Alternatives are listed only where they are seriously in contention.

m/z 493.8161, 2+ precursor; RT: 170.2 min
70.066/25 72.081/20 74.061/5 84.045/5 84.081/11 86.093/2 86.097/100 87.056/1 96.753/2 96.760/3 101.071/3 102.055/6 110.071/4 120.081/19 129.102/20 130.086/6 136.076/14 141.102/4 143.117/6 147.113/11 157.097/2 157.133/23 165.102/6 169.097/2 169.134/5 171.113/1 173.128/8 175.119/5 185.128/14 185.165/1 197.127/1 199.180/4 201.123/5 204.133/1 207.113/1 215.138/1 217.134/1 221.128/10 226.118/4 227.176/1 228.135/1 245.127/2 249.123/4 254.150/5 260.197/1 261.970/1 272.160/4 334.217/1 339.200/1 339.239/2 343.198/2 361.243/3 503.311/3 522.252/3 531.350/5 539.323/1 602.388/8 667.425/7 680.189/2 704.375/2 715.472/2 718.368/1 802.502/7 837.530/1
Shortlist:
#1 LASLAAVTLK (99%)
Modifications: none
Elemental formula: C45H83N11O13
Calculated monoisotopic mass: 985.6172 Da
Intensity explained: 63%
Bond coverage: 7 of 9
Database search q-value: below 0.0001
Source protein: Arf-GAP domain-containing protein (TRIADDRAFT_64381, B3SC19)
Neutral mass: 985.618 Da
Order taken from the database: L1-A2, A6-V7
Labelled peaks: {"V immonium": 72.081, "T immonium": 74.061, "K-NH3 immonium": 84.081, "L/I immonium": 86.097, "y1-H2O": 129.102, "y1-NH3": 130.086, "AV-CO internal": 143.117, "y1": 147.113, "a2": 157.133, "AV internal": 171.113, "SL-CO internal": 173.128, "b2": 185.128, "TL-H2O internal": 197.127, "SL internal": 201.123, "TL internal": 215.138, "b3-H2O": 254.150, "y2": 260.197, "b3": 272.160, "ASLA internal": 343.198, "y3": 361.243, "y5": 531.350, "y6": 602.388, "y7": 715.472, "y8": 802.502}

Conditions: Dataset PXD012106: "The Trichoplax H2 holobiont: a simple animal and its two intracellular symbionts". Sample organism: Trichoplax sp. H2. Sample details: material: whole animals. The proteins underwent trypsin digestion. Note that the data were acquired on Q Exactive with HCD fragmentation.